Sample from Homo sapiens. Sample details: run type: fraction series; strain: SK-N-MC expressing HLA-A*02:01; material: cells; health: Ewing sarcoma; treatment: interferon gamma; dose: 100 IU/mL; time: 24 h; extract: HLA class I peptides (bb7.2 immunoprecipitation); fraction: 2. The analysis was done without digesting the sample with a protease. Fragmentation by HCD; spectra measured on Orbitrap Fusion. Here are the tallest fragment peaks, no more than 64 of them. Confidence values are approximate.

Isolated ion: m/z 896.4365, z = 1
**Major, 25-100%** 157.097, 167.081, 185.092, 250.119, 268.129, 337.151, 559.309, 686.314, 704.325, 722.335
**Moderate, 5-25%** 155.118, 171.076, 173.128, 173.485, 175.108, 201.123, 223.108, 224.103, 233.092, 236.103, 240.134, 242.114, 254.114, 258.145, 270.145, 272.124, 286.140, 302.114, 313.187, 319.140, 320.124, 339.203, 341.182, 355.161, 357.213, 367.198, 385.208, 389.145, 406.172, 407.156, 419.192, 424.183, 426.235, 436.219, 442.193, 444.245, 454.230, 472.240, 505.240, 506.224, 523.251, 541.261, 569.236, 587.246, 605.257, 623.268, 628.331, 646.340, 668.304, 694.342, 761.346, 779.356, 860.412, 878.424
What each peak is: 175.108 y2+ +GV; 559.309 y6+; 646.340 y7+ +S; 623.268 b6+; 722.335 b7+ +V; 779.356 b8+ +G; 157.097 y2-H2O+; 357.213 y4-H2O+; 444.245 y5-H2O+; 628.331 y7-H2O+; 605.257 b6-H2O+; 704.325 b7-H2O+; 761.346 b8-H2O+; 223.108 a2+; 694.342 a7+; 878.424 precursor-H2O+; 240.134 internal-TVG-H2O; 254.114 internal-SSP-H2O; 258.145 internal-TVG; 268.129 internal-PST-H2O; 272.124 internal-SSP; 286.140 internal-PST; 385.208 internal-PSTV
ID: YSSPSTVGV
P(correct): 0.99
Not ruled out: none close
Mods: none
Molecular formula: C39H61N9O15
Error: +0.6 ppm
Bond coverage: 5 of 8
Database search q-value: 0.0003
Neutral mass: 895.429 Da
Order not fixed by the main ion series: Y1-S2, P4-T6